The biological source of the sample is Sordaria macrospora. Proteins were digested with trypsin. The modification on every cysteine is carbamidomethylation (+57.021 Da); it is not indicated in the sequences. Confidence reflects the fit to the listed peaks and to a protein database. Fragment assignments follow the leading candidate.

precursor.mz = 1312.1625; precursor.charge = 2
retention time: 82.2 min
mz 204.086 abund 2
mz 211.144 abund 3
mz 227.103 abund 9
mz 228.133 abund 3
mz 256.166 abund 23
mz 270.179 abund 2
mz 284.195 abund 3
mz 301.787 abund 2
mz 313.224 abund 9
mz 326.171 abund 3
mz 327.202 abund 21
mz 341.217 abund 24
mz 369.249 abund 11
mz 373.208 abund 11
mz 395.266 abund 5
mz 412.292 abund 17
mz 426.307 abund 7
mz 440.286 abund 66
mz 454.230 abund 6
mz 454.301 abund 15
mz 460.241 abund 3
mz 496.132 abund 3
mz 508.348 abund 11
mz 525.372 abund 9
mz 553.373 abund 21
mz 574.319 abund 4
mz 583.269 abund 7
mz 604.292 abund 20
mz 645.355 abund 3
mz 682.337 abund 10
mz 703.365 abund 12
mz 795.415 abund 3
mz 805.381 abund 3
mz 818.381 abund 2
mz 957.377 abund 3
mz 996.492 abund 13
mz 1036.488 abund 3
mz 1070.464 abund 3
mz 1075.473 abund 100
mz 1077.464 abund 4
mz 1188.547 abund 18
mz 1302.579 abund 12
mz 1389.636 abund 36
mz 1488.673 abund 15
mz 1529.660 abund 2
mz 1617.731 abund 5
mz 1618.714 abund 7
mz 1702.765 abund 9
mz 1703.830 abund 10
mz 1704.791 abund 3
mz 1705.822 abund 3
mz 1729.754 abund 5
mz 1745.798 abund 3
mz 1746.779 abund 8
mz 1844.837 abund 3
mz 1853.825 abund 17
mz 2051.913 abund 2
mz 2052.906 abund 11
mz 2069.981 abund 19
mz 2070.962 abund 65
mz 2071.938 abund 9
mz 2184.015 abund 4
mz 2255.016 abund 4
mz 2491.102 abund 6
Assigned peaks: {"373.21": "y3", "460.24": "y4", "604.29": "y6", "703.37": "y7", "818.38": "y8", "1075.47": "y10", "1188.55": "y11", "1302.58": "y12", "1389.64": "y13", "1488.67": "y14", "1617.73": "y15", "1745.80": "y16", "1844.84": "y17", "2070.96": "y19", "2184.02": "y20", "256.17": "b3", "369.25": "b4", "440.29": "b5", "553.37": "b6", "412.29": "a5", "525.37": "a6", "211.14": "int LP", "227.10": "int PE", "228.13": "int VQ", "284.20": "int VIA", "326.17": "int PEV", "395.27": "int IALP", "454.23": "int PEVQ", "583.27": "int PEVQE", "682.34": "int PEVQEV"}
Assignment: GVVIALPEVQEVSNLPCDVGSSPEK
Conf.: 0.99
Mods: only the fixed ones; Formula: C113H187N29O40S; Monoisotopic mass: 2622.3211 Da; Precursor mass error: -4.1 ppm; Share of listed intensity explained: 67%; Cleavages seen: 17 of 24; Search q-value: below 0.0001; Source protein: Phosphoglycerate mutase family protein (SMACR_06190, A0A8S8ZRP1); Protein positions: 86-110; Precursor neutral mass: 2622.310 Da